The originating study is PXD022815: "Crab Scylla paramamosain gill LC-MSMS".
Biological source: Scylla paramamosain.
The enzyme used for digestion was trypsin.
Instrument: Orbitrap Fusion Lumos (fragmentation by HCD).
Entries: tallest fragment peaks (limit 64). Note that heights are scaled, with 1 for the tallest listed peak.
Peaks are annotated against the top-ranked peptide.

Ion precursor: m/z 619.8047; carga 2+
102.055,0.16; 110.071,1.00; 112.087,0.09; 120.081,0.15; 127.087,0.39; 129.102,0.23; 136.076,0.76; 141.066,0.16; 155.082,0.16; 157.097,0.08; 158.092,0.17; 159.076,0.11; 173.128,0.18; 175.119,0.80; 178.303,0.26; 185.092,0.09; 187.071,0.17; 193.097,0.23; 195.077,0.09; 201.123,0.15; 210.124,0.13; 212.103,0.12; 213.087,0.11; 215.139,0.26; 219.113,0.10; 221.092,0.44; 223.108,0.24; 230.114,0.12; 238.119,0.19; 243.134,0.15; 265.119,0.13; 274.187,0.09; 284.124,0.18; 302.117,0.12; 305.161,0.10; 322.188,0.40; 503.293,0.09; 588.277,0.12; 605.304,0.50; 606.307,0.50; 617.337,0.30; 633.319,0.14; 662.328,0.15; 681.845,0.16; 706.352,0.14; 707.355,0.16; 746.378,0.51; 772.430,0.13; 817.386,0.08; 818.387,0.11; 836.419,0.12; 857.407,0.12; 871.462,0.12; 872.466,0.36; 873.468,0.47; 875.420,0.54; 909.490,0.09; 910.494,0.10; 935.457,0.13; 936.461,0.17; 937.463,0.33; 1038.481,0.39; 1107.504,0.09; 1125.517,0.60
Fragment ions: 175.119 y1 +R, 274.187 y2 +V, 503.293 y4 +TQ, 617.337 y5 +N, 746.378 y6 +E, 875.420 y7 +E, 1038.481 y8 +Y, 1125.517 y9 +S, 201.123 b2 +IS, 158.092 y1-NH3, 857.407 y7-H2O, 1107.504 y9-H2O, 173.128 a2, 102.055 imm. E, 112.087 imm. R-NH3, 136.076 imm. Y
Proposed sequence: ISYEENTQVR
Assignment confidence: near certain
PTMs: none
Molecular formula: C52H83N15O20
Precursor error: +0.8 ppm
Intensity explained: 34%
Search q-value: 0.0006
Measured neutral mass: 1237.595 Da
Residues the ladder does not order: T7-Q8